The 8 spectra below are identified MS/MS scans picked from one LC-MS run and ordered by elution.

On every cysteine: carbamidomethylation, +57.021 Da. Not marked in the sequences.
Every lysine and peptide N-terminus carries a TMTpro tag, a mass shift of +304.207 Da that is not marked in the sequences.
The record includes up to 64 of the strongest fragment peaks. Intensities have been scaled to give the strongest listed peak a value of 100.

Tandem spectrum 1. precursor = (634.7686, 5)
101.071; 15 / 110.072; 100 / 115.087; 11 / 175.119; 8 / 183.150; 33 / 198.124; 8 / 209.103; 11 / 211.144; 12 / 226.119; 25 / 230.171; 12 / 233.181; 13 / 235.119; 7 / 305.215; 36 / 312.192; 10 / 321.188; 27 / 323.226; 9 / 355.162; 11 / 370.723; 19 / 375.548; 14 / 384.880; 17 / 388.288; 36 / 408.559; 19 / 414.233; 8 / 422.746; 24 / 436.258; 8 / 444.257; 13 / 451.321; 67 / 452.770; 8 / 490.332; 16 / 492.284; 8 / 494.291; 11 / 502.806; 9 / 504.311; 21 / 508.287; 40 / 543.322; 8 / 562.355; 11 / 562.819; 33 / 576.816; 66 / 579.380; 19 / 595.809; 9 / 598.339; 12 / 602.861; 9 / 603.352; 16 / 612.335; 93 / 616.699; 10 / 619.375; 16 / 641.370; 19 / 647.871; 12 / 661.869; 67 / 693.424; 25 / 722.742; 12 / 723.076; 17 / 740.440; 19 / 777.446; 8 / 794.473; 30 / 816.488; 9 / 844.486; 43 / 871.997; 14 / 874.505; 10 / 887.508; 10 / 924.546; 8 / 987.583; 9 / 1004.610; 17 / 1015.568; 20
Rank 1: AQHVFQHAVPQEGKPITNQK
Match confidence: confident
Formula: C124[13C]21H232N34[15N]6O38
Calculated monoisotopic mass: 3168.7978 Da
Error: +2.8 ppm
From protein: Bleomycin hydrolase (BLMH, Q13867)
Residues whose order the peaks leave open: A1-Q2, P10-K14, P15-I16
Peak identities: imm(Q) = 101.071, imm(H) = 110.072, int PI-CO = 183.150, int PQ-CO = 198.124, int HA = 209.103, int PI = 211.144, int PQ = 226.119, intact tag = 305.215, int PIT = 312.192, b3++ = 321.188, int PQE = 355.162, b4++ = 370.723, b7+++ = 384.880, b8+++ = 408.559, b5++ = 444.257, y1 = 451.321, int GK = 490.332, y6-NH3++ = 494.291, y6++ = 502.806, b2 = 504.311, b6++ = 508.287, y2-NH3 = 562.355, b7++ = 576.816, y2 = 579.380, b8++ = 612.335, y11+++ = 616.699, int EGK = 619.375, b3 = 641.370, b9++ = 661.869, y3 = 693.424, b14+++ = 722.742, b14+++ isotope = 723.076, b4 = 740.440, y4-NH3 = 777.446, y4 = 794.473, int PQEGK = 844.486, b5 = 887.508, y11++ = 924.546, y6-NH3 = 987.583, y6 = 1004.610, b6 = 1015.568

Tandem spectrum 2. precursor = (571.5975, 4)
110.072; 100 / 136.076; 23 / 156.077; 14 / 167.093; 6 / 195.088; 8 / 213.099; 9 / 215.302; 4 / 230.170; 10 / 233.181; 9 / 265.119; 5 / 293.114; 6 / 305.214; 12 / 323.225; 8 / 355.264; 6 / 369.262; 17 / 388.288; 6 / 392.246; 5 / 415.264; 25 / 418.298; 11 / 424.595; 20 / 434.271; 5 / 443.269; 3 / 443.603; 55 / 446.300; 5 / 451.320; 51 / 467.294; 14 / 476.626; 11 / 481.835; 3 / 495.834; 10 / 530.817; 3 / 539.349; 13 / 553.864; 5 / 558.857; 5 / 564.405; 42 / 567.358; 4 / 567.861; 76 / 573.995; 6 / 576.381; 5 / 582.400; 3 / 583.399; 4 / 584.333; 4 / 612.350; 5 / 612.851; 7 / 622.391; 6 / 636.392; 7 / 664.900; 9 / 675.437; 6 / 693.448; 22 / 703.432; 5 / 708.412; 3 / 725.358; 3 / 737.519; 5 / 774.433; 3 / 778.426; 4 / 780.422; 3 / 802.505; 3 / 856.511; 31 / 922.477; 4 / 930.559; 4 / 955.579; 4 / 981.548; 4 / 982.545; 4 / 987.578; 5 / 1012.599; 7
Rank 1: KPGVSGHGVYELK
Match confidence: confident
Formula: C86[13C]21H174N20[15N]6O27
Calculated monoisotopic mass: 2282.3568 Da
Error: +1.8 ppm
From protein: E3 ubiquitin-protein ligase UBR1 (UBR1, Q8IWV7)
Residues whose order the peaks leave open: P2-G3
Peak identities: imm(H) = 110.072, imm(Y) = 136.076, int GH-CO = 167.093, int GH = 195.088, int YE-CO = 265.119, int YE = 293.114, intact tag = 305.214, b1++ = 369.262, b7+++ = 424.595, b8+++ = 443.603, b3++ = 446.300, y1 = 451.320, b9+++ = 476.626, b4++ = 495.834, b5++ = 539.349, b6-H2O++ = 558.857, y2 = 564.405, b6++ = 567.861, b11+++ = 573.995, b7++ = 636.392, b8++ = 664.900, y3-H2O = 675.437, y3 = 693.448, b1 = 737.519, y4 = 856.511, y5 = 955.579, y6 = 1012.599

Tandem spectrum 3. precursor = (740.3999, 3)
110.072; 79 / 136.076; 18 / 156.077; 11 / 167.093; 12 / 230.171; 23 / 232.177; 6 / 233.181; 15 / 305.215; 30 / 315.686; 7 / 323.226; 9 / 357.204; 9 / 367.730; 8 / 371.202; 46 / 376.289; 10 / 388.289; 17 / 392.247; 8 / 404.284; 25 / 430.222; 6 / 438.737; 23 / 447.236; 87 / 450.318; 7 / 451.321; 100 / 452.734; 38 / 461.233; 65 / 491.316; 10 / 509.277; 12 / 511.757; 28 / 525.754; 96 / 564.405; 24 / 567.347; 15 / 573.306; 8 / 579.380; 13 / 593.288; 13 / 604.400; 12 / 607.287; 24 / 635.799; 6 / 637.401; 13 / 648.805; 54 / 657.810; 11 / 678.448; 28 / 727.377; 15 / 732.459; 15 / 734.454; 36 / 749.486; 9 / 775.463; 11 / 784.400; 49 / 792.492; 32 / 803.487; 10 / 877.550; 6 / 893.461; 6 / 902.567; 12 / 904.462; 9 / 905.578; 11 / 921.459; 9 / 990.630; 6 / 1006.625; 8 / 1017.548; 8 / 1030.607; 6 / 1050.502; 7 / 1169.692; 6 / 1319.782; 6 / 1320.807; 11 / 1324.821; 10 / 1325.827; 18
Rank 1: VYCGHEYTINNLK
Match confidence: confident
Formula: C87[13C]14H157N21[15N]4O28S
Calculated monoisotopic mass: 2218.1702 Da
Error: +3.5 ppm
From protein: Hydroxyacylglutathione hydrolase, mitochondrial (HAGH, Q16775)
Residues whose order the peaks leave open: none
Peak identities: imm(H) = 110.072, imm(Y) = 136.076, intact tag = 305.215, a1 = 376.289, b1 = 404.284, y1 = 451.321, b5++ = 461.233, b6++ = 525.754, y2 = 564.405, b2 = 567.347, b7++ = 607.287, b8-H2O++ = 648.805, b8++ = 657.810, y3 = 678.448, b3 = 727.377, y4-NH3 = 775.463, b4 = 784.400, y4 = 792.492, a5 = 893.461, y5 = 905.578, b5 = 921.459, y6 = 1006.625, b6 = 1050.502, y7 = 1169.692

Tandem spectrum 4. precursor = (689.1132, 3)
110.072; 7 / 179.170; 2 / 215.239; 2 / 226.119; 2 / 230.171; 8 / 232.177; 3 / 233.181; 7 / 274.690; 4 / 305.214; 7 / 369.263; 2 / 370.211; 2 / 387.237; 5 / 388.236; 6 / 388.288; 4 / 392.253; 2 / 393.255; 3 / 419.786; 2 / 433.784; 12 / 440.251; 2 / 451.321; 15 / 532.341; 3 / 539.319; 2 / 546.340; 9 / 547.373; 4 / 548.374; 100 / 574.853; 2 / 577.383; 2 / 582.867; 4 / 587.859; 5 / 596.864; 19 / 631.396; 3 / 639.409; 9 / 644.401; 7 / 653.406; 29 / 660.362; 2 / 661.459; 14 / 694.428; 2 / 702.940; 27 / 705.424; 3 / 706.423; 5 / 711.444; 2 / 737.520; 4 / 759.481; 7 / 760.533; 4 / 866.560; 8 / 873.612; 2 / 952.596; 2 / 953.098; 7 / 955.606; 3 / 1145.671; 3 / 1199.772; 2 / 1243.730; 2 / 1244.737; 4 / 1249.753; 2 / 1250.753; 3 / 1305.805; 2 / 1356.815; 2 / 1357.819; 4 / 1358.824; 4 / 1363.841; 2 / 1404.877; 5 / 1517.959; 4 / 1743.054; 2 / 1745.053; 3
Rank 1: KEPQTLVIPK
Match confidence: confident
Formula: C77[13C]21H168N16[15N]6O24
Calculated monoisotopic mass: 2064.3128 Da
Error: +2.4 ppm
From protein: PRKR-interacting protein 1 (PRKRIP1, Q9H875)
Residues whose order the peaks leave open: P3-Q4
Peak identities: int PQ = 226.119, y2++ = 274.690, intact tag = 305.214, b1++ = 369.263, b2++ = 433.784, int PQTL = 440.251, y1 = 451.321, int PQTLV = 539.319, b4++ = 546.340, y2 = 548.374, b5-H2O++ = 587.859, b5++ = 596.864, b6-H2O++ = 644.401, b6++ = 653.406, y3 = 661.459, b7-NH3++ = 694.428, b7++ = 702.940, b1 = 737.520, b8++ = 759.481, y4 = 760.533, b2 = 866.560, y5 = 873.612, y8 = 1199.772, b6 = 1305.805, b7 = 1404.877, b8 = 1517.959

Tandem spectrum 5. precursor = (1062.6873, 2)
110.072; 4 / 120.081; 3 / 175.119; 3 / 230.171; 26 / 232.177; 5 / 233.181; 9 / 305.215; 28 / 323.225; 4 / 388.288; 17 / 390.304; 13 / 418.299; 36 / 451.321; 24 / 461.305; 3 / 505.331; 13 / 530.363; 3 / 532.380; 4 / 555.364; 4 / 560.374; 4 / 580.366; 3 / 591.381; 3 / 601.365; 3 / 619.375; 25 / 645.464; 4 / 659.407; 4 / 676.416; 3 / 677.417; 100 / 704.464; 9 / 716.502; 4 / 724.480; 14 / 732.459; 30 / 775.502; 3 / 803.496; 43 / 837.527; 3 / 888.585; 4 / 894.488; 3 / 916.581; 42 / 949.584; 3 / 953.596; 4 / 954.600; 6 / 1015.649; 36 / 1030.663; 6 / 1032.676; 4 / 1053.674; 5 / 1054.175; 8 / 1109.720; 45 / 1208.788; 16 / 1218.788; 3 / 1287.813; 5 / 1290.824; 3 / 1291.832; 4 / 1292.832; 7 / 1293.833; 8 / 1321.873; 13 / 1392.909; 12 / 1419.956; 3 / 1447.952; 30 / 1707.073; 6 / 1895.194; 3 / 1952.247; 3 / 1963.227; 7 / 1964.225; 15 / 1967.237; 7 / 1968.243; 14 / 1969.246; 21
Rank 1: LSNLALVKPEK
Match confidence: confident
Formula: C79[13C]21H173N17[15N]6O25
Calculated monoisotopic mass: 2123.3500 Da
Error: +4.7 ppm
From protein: Programmed cell death protein 5 (PDCD5, O14737)
Residues whose order the peaks leave open: none
Peak identities: intact tag = 305.215, a1 = 390.304, b1 = 418.299, y1 = 451.321, b2 = 505.331, int KP = 530.363, int VK = 532.380, y2 = 580.366, a3 = 591.381, b3-H2O = 601.365, b3 = 619.375, int LVK = 645.464, y3-H2O = 659.407, y3 = 677.417, a4 = 704.464, int ALVK = 716.502, b8++ = 724.480, b4 = 732.459, a5 = 775.502, b5 = 803.496, b10++ = 837.527, a6 = 888.585, b6 = 916.581, b7 = 1015.649, precursor-H2O++ = 1053.674, precursor-NH3++ = 1054.175, y4 = 1109.720, y5 = 1208.788, y6 = 1321.873, y7 = 1392.909, a8 = 1419.956, b8 = 1447.952, y10 = 1707.073

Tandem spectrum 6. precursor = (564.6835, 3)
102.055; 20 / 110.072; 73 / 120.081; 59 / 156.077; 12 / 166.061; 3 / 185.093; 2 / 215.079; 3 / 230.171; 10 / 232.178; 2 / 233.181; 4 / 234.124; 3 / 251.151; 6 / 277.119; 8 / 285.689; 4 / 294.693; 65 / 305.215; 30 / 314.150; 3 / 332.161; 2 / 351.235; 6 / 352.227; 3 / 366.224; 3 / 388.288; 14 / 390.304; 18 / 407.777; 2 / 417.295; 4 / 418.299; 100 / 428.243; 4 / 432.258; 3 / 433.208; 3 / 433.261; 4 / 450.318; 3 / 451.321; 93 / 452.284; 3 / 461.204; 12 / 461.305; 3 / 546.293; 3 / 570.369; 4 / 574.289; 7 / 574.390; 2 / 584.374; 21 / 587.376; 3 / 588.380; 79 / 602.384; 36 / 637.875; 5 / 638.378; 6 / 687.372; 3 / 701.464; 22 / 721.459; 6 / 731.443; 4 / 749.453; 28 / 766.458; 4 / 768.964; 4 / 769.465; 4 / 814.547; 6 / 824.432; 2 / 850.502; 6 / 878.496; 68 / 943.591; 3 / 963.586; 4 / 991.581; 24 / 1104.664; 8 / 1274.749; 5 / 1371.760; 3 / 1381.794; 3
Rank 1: LPSFELLHK
Match confidence: confident
Formula: C68[13C]14H132N14[15N]4O19
Calculated monoisotopic mass: 1691.0267 Da
Error: +1.1 ppm
From protein: DNA damage-binding protein 1 (DDB1, Q16531)
Residues whose order the peaks leave open: P2-S3
Peak identities: imm(E) = 102.055, imm(H) = 110.072, imm(F) = 120.081, int PS = 185.093, int LH = 251.151, int FE = 277.119, y2++ = 294.693, intact tag = 305.215, int PSF-H2O = 314.150, int PSF = 332.161, y3++ = 351.235, a1 = 390.304, y4++ = 407.777, b1 = 418.299, y1 = 451.321, int PSFE = 461.204, y2-H2O = 570.369, int PSFEL = 574.289, a3 = 574.390, b3-H2O = 584.374, y2 = 588.380, b3 = 602.384, y8++ = 637.875, y8++ isotope = 638.378, int PSFELL = 687.372, y3 = 701.464, a4 = 721.459, b4-H2O = 731.443, b4 = 749.453, y4 = 814.547, a5 = 850.502, b5 = 878.496, y5 = 943.591, a6 = 963.586, b6 = 991.581, b7 = 1104.664, y8 = 1274.749

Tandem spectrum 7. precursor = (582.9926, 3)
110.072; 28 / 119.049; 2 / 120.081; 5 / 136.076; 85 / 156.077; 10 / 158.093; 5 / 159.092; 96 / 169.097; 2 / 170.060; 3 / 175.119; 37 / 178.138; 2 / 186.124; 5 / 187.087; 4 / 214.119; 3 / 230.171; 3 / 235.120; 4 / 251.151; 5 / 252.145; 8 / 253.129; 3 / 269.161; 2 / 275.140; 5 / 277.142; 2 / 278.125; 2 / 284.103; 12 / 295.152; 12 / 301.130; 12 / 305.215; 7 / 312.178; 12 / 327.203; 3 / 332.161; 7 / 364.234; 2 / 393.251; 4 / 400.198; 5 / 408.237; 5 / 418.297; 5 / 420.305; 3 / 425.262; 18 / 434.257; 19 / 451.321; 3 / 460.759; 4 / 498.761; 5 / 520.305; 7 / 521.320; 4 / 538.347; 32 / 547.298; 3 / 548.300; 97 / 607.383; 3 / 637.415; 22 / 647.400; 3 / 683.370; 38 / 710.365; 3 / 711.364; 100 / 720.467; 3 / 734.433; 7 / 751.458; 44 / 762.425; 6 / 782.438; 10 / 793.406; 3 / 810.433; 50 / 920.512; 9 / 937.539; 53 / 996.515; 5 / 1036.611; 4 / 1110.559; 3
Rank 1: ENYVWNVLLHR
Match confidence: confident
Formula: C75[13C]7H124N20[15N]2O20
Calculated monoisotopic mass: 1745.9538 Da
Error: +1.3 ppm
From protein: Golgi-specific brefeldin A-resistance guanine nucleotide exchange factor 1 (GBF1, Q92538)
Residues whose order the peaks leave open: none
Peak identities: imm(H) = 110.072, imm(Y) = 136.076, y1-NH3 = 158.093, imm(W) = 159.092, y1 = 175.119, int NV-CO = 186.124, int NV = 214.119, int LH = 251.151, y2-NH3 = 295.152, int WN = 301.130, intact tag = 305.215, y2 = 312.178, int NVL = 327.203, int LLH = 364.234, int VWN = 400.198, y3-NH3 = 408.237, y3 = 425.262, b1 = 434.257, y7-NH3++ = 460.759, a2 = 520.305, y4-NH3 = 521.320, y4 = 538.347, b2 = 548.300, y5 = 637.415, a3 = 683.370, b3 = 711.364, y6-NH3 = 734.433, y6 = 751.458, a4 = 782.438, b4-NH3 = 793.406, b4 = 810.433, y7-NH3 = 920.512, y7 = 937.539, b5 = 996.515, y8 = 1036.611, b6 = 1110.559

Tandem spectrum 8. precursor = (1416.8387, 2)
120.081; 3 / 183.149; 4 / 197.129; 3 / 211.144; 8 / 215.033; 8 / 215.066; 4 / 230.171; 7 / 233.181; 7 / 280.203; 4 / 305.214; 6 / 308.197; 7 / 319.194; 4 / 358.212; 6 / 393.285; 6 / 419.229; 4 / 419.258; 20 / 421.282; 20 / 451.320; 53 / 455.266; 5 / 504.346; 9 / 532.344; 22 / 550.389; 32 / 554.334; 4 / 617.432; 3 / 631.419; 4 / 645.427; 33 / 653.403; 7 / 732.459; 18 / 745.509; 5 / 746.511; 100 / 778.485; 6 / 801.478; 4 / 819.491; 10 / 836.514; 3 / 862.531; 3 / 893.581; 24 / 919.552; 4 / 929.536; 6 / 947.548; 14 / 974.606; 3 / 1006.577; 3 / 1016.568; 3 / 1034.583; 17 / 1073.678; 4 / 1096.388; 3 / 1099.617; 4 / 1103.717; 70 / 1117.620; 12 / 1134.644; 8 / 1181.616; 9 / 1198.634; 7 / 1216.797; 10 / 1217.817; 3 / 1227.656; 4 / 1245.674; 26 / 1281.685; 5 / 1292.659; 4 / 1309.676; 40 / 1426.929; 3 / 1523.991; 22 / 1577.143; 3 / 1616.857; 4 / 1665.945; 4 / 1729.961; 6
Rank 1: NILSSQSM(ox)QPPIIPLFPVVK
Match confidence: confident
Formula: C119[13C]14H220N26[15N]4O34S
Calculated monoisotopic mass: 2831.6480 Da
Error: +5.2 ppm
From protein: Rap guanine nucleotide exchange factor 6 (RAPGEF6, Q8TEU7)
Residues whose order the peaks leave open: P11-I12, P14-L15, P17-V18
Peak identities: imm(F) = 120.081, int PI-CO = 183.149, int PV = 197.129, int PI = 211.144, intact tag = 305.214, int PPI = 308.197, int PLF = 358.212, b1 = 419.258, int PPII = 421.282, y1 = 451.320, int PLFP = 455.266, a2 = 504.346, b2 = 532.344, y2 = 550.389, int PLFPV = 554.334, a3 = 617.432, int PPIIPL = 631.419, b3 = 645.427, int PLFPVV = 653.403, b4 = 732.459, y4 = 746.511, b5-H2O = 801.478, b5 = 819.491, y5 = 893.581, a6 = 919.552, b6-H2O = 929.536, b6 = 947.548, b7-H2O = 1016.568, b7 = 1034.583, y7 = 1103.717, b8-CH4SO = 1117.620, b8 = 1181.616, y8 = 1216.797, b9-CH4SO = 1245.674, a9 = 1281.685, b9-NH3 = 1292.659, b9 = 1309.676, y10 = 1426.929, y11 = 1523.991, b12 = 1616.857, b13-CH4SO = 1665.945, b13 = 1729.961

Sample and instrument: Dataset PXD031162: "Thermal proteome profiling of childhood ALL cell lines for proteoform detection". Species: Homo sapiens. Sample conditions: material: cells; health: childhood B cell precursor acute lymphoblastic leukemia; extract: soluble protein after heat treatment; fraction: 55. The sample was digested using trypsin. Instrument used: Q Exactive HF. Fragmentation used: HCD.